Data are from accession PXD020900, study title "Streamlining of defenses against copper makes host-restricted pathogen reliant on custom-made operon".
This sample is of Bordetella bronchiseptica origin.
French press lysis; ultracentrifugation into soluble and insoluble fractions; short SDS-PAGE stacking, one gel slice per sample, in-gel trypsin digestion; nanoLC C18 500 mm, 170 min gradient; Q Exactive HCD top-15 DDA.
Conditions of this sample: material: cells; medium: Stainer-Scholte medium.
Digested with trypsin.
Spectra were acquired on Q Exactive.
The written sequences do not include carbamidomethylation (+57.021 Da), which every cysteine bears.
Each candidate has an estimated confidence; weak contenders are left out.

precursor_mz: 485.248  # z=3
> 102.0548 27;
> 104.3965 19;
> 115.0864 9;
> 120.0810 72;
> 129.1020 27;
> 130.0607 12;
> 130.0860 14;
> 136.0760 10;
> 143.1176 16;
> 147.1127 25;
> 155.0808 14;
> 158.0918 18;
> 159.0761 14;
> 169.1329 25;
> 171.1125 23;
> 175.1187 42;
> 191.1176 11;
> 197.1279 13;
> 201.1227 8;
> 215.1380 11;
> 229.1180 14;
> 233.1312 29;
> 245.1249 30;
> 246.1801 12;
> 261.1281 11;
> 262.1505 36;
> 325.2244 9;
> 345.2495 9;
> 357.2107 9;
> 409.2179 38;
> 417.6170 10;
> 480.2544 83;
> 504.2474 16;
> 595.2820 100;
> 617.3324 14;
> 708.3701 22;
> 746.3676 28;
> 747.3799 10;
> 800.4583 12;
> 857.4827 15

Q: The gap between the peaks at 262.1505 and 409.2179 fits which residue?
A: A residue mass of 147.0684, that of phenylalanine (F), matches the observed gap of 147.0674.

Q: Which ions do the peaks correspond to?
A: y1 (175.1187); y2 (262.1505); y3 (409.2179); y4 (480.2544); y5 (595.2820); y6 (708.3701); b2 (261.1281); b4 (504.2474); b5 (617.3324); b6 (746.3676); y1-NH3 (158.0918); y2-NH3 (245.1249); b2-CH4SO (197.1279); b3-CH4SO (325.2244); a2 (233.1312); internal DL-CO (201.1227); internal DL (229.1180); internal IKD (357.2107); immonium E (102.0548); immonium F (120.0810)

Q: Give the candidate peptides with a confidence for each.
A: M[Oxidation]IKDLEIDAFSR
Confidence: 0.99
Could also be: none in contention

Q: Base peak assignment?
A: Ion y5 is the peak at m/z 595.2820: the last 5 residues (DAFSR), charge 1+.

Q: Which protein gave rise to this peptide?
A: Malate dehydrogenase (mdh, Q7WD94), residues 296 to 307.